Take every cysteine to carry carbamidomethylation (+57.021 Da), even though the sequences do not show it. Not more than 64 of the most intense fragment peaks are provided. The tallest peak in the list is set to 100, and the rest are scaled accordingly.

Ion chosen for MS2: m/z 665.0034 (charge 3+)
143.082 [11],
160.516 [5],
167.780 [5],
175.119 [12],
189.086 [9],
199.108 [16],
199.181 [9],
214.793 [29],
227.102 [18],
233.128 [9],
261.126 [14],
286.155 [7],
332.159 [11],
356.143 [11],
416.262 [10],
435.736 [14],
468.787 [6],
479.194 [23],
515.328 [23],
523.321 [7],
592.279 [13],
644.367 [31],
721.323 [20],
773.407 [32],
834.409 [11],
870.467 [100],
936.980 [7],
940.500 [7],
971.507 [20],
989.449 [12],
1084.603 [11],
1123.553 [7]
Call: STPYAM(+15.99)LELTPEEVIQR
Assignment confidence: 99%
Molecular formula: C87H141N21O30S; Calculated mass: 1991.9874 Da; Matched intensity: 77%; Protein: Retinal guanylyl cyclase 1 (Gucy2e, P52785); Location: 746-762
Annotation: y1 175.119 | y3 416.262 | y4 515.328 | y5 644.367 | y6 773.407 | y7 870.467 | y7 2+ 435.736 | y8 971.507 | y9 1084.603 | b2 189.086 | b10 1123.553 | y2-NH3 286.155 | internal TP 199.108 | internal PE 227.102 | internal M(+15.99)L 261.126 | internal PYA 332.159 | internal PEE 356.143 | internal PYAM(+15.99) 479.194 | internal PYAM(+15.99)L 592.279 | internal PYAM(+15.99)LE 721.323

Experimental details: Species listed for the study: Bos taurus and Mus musculus. Recorded for this sample: material: retina serial section; section number: 1. The digest was prepared with trypsin. Acquisition details: instrument Q Exactive HF, fragmentation HCD.